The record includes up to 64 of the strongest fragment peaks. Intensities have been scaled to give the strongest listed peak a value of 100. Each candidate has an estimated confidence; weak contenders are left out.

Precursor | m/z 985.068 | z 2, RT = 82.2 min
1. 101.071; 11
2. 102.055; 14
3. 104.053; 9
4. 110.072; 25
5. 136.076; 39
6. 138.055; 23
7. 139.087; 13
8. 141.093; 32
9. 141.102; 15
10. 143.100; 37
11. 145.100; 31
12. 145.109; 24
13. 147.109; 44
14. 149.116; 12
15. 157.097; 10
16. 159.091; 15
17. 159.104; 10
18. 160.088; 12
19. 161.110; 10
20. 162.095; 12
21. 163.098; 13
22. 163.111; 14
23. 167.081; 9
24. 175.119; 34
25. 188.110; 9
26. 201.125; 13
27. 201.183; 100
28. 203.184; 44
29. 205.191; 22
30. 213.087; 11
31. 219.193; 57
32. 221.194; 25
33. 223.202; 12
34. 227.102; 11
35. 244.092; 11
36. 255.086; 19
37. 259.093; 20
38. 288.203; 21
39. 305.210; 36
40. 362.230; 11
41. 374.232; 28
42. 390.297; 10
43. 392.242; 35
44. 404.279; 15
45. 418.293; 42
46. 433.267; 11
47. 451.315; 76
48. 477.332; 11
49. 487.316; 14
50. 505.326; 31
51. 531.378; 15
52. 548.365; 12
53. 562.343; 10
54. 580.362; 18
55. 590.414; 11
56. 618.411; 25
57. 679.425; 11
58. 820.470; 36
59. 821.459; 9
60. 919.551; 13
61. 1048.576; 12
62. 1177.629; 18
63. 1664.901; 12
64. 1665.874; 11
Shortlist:
1. [iTRAQ8plex]-SLLSDVEELVEK[iTRAQ8plex] [99%]
Chemical formula: C73[13C]14H149N19[15N]2O29
Calculated monoisotopic mass: 1968.1240 Da
Share of listed intensity explained: 26%
Backbone bonds with an ion: 9 of 11
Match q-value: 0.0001
Protein match: Laminin subunit alpha-4 (LAMA4, Q16363)
Position in protein: 348-359
Protein's organism: Homo sapiens
Measured neutral mass: 1968.121 Da
Order not fixed by the main ion series: S4-D5, V6-E7
Explained peaks:
Imm-E 102.055
cleaved tag 305.210
b1 392.242
y1 451.315
a2 477.332
b2-H2O 487.316
b2 505.326
y2-H2O 562.343
y2 580.362
a3 590.414
b3 618.411
y3 679.425
b5 820.470
b7 1048.576
b8 1177.629

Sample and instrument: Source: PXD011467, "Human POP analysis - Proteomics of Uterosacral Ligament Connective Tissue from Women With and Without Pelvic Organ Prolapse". The specimen is from Homo sapiens. Sample conditions: material: uterosacral ligament connective tissue. Protease: trypsin. Acquisition instrument: Q Exactive.